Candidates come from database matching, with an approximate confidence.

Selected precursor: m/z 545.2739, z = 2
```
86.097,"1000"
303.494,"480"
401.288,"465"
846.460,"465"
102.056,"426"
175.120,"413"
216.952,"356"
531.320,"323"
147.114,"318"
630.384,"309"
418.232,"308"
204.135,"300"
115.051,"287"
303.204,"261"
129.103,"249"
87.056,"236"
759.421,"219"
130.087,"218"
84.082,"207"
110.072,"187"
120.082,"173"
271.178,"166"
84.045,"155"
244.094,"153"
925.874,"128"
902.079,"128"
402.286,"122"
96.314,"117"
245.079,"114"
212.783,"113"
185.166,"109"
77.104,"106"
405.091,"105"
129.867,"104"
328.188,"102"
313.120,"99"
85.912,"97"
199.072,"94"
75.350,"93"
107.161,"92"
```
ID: GGESEVLDVGK
Estimated confidence: secure
Calculated mass: 1088.5350 Da | Explained intensity: 60% | Cleavages seen: 9 of 10 | Organism: Drosophila melanogaster
Identified fragments:
84.045 imm E-H2O
84.082 imm K-NH3
86.097 imm L/I
87.056 a(2)
102.056 imm E
115.051 b(2)
129.103 y(1)-H2O
130.087 y(1)-NH3
147.114 y(1)
204.135 y(2)
244.094 b(3)
303.204 y(3)
313.120 b(4)-H2O
328.188 int VLD
418.232 y(4)
531.320 y(5)
630.384 y(6)
759.421 y(7)
846.460 y(8)

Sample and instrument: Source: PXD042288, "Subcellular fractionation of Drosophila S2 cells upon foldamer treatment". The analysed material came from Drosophila melanogaster. Proteolysis: trypsin. The mass spectrometer used was Q Exactive HF, with HCD as the fragmentation method.